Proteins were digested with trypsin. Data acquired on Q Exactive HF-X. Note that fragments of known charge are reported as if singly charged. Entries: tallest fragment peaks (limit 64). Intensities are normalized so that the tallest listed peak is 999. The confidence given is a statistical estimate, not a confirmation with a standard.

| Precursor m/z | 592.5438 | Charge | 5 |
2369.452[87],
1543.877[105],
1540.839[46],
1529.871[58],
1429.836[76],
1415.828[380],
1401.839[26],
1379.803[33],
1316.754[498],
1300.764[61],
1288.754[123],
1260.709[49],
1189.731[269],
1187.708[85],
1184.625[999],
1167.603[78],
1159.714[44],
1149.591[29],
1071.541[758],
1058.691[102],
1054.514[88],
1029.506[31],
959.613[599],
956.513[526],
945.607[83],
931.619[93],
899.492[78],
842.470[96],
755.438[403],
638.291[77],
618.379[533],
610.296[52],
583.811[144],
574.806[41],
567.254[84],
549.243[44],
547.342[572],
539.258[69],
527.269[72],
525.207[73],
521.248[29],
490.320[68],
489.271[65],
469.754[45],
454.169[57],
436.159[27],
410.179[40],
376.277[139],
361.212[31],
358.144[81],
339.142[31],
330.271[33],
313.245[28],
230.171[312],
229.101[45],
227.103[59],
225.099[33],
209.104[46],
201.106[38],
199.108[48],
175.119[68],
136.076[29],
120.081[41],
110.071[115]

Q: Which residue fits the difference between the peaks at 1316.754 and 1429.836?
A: gap=113.082; residue=leucine or isoleucine (L/I); residue mass=113.084

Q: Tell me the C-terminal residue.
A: Arginine (R).

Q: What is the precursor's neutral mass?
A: First m/z − 1.00728, then × 5: 2957.683 Da.

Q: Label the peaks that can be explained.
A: 175.119 [y1], 945.607 [y6], 1058.691 [y7], 1189.731 [y8], 1415.828 [y10], 1529.871 [y11], 361.212 [b1], 489.271 [b2], 959.613 [b4], 1187.708 [b6], 1316.754 [b7], 1429.836 [b8], 1543.877 [b9], 1300.764 [y9-H2O], 931.619 [a4], 1159.714 [a6], 1288.754 [a7], 1401.839 [a8], 358.144 [internal PME], 230.171 [whole tag]

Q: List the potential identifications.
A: [TMT6plex]-MQLK[TMT6plex]PMEINPEMLNK[TMT6plex]VLSR (99%)

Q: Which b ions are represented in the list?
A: b1, b2, b4, b6, b7, b8 and b9.

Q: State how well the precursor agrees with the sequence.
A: Theory gives m/z 592.5440; the error is then -0.4 ppm.